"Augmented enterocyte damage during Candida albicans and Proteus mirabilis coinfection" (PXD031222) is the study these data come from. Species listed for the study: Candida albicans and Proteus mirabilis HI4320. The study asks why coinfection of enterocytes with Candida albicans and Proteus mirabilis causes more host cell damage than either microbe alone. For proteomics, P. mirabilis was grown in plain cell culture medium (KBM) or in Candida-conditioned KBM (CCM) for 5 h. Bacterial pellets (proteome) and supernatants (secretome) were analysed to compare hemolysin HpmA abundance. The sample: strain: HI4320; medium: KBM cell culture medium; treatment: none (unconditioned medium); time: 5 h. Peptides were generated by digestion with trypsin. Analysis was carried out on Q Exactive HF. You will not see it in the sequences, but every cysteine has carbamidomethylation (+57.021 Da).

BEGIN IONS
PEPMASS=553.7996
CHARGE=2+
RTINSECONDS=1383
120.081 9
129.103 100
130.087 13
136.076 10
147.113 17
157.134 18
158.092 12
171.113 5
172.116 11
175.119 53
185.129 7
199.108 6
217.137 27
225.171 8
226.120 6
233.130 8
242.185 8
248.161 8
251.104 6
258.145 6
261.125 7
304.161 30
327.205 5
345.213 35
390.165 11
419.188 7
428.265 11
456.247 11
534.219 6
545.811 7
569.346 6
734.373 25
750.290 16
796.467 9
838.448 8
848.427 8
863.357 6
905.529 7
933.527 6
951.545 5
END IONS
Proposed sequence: MLKPYEPTK - 99%
Mods: none
Elemental formula: C51H83N11O14S
Monoisotopic mass: 1105.5842 Da
Error: +0.4 ppm
Share of listed intensity explained: 46%
Source protein: O-antigen chain length determinant (wzz, B4F1Q0)
Protein positions: 326-334
Organism: Proteus mirabilis
Neutral mass: 1105.585 Da
Fragment ions: 147.113 y1 | 248.161 y2 | 345.213 y3 | 734.373 y6 | 129.103 y1-18 | 130.087 y1-17 | 327.205 y3-18 | 456.247 y4-18 | 217.137 a2 | 390.165 int. PYE | 136.076 imm. Y